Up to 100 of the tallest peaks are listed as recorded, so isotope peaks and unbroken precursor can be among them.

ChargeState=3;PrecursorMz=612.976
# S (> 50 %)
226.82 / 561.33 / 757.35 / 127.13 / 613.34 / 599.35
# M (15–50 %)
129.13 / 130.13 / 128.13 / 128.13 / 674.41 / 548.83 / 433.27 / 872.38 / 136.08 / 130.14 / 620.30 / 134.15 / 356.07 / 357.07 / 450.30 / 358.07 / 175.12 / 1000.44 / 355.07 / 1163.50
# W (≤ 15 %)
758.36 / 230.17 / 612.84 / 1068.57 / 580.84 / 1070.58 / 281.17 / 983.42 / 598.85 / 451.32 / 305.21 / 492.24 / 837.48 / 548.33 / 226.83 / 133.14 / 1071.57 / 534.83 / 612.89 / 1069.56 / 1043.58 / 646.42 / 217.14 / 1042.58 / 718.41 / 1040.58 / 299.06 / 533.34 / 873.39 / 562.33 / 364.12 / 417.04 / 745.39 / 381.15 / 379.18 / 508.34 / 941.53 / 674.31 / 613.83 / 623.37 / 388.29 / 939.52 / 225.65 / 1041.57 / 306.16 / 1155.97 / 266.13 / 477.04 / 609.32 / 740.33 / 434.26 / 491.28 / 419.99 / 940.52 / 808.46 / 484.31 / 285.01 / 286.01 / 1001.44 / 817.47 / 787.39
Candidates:
  (tmtpro)-QQLYQDHQWMR (prob. 99%)
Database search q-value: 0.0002
Neutral mass: 1835.906 Da
Fragment annotation:
* 127.13 = tag reporter
* 128.13 = tag reporter
* 128.13 = tag reporter
* 129.13 = tag reporter
* 130.13 = tag reporter
* 130.14 = tag reporter
* 133.14 = tag reporter
* 134.15 = tag reporter
* 136.08 = imm. Y
* 175.12 = y1
* 266.13 = HQ internal
* 305.21 = intact tag
* 306.16 = y2
* 379.18 = y5^2
* 381.15 = QDH internal
* 433.27 = b1
* 492.24 = y3
* 533.34 = a2
* 561.33 = b2
* 562.33 = b2 M+1
* 609.32 = b7^2
* 620.30 = y4
* 646.42 = a3
* 674.41 = b3
* 740.33 = y5-NH3
* 757.35 = y5
* 758.36 = y5 M+1
* 837.48 = b4
* 872.38 = y6
* 873.39 = y6 M+1
* 983.42 = y7-NH3
* 1000.44 = y7
* 1163.50 = y8

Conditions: Protease for the digest: trypsin. These spectra were measured on Orbitrap Fusion Lumos.